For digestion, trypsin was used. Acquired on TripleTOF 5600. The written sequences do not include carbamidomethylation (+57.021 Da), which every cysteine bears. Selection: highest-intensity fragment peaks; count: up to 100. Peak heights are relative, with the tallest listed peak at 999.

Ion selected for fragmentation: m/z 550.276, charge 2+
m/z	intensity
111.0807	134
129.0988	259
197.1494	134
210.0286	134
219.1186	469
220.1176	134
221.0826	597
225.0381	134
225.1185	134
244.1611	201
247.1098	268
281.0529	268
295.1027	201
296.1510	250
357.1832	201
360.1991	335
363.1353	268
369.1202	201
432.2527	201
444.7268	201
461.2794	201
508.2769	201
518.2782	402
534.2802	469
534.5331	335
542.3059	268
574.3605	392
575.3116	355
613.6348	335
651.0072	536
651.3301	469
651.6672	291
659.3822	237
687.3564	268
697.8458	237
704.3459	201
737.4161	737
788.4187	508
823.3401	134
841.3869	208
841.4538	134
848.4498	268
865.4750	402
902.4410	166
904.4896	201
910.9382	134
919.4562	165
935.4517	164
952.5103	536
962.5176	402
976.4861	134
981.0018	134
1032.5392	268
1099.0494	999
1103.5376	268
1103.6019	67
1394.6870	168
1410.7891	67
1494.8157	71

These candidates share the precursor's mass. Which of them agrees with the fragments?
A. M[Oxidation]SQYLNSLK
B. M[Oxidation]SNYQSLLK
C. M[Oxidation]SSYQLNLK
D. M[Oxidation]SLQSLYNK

(A)
Ion matches (b and y): 6 for A, 2 for B, 3 for C and 2 for D.

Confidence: 99%
Assigned peaks: 363.1353 b3+, 461.2794 y4+, 518.2782 p-CH4SO++, 574.3605 y5+, 737.4161 y6+, 823.3401 b7-NH3+, 848.4498 y7-NH3+, 865.4750 y7+, 952.5103 y8+